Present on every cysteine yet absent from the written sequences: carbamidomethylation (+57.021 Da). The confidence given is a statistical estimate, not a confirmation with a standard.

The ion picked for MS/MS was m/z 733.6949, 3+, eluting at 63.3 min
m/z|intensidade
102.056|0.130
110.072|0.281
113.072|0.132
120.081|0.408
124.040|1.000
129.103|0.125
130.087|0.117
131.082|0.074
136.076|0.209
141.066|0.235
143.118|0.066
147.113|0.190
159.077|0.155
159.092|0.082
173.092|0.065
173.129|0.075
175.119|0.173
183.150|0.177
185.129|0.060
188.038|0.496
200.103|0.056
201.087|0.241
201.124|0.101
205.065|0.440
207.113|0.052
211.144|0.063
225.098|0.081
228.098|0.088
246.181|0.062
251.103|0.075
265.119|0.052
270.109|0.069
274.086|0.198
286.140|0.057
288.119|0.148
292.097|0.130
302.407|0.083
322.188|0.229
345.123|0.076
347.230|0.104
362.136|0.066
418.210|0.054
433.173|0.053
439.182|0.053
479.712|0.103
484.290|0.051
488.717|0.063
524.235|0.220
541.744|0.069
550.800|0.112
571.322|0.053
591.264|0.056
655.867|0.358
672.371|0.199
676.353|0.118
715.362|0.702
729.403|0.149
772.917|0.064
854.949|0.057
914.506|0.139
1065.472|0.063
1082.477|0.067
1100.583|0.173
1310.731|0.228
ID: GM(ox)SAEYSFPIWK(gg)TSHTVK
Reliability: fairly confident, 90%
Next best: none found
Calculated monoisotopic mass: 2198.0466 Da | Bond coverage: 13 of 17 | Source protein: Sorting and assembly machinery component 50 homolog (SAMM50, Q9Y512) | Taxon: Homo sapiens | Measured neutral mass: 2198.063 Da | Order not fixed by the main ion series: G1-M2, A4-Y6, P9-I10
Peak identities: 102.056 [imm E]; 110.072 [imm H]; 120.081 [imm F]; 129.103 [y1-H2O]; 130.087 [y1-NH3]; 136.076 [imm Y]; 141.066 [b2-CH4SO]; 147.113 [y1]; 159.092 [imm W]; 205.065 [b2]; 228.098 [b3-CH4SO]; 246.181 [y2]; 270.109 [internal SAE-H2O]; 274.086 [b3-H2O]; 288.119 [internal SAE]; 292.097 [b3]; 345.123 [b4-H2O]; 347.230 [y3]; 484.290 [y4]; 550.800 [y8++]; 571.322 [y5]; 655.867 [y10++]; 672.371 [y6]; 729.403 [y11++]; 772.917 [y12++]; 914.506 [y7]; 1100.583 [y8]; 1310.731 [y10]

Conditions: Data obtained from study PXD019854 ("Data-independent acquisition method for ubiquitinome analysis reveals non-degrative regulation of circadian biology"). The biological source of the sample is Homo sapiens. Recorded for this sample: strain: U2OS; material: cells; treatment: MG132 (proteasome inhibitor); dose: 10 µM; time: 4 h; medium: DMEM with 10% fetal bovine serum; extract: diGly (K-ε-GG) antibody enrichment; fraction: pool P2. Cleavage enzyme: trypsin. Spectra from Q Exactive, fragmentation method HCD.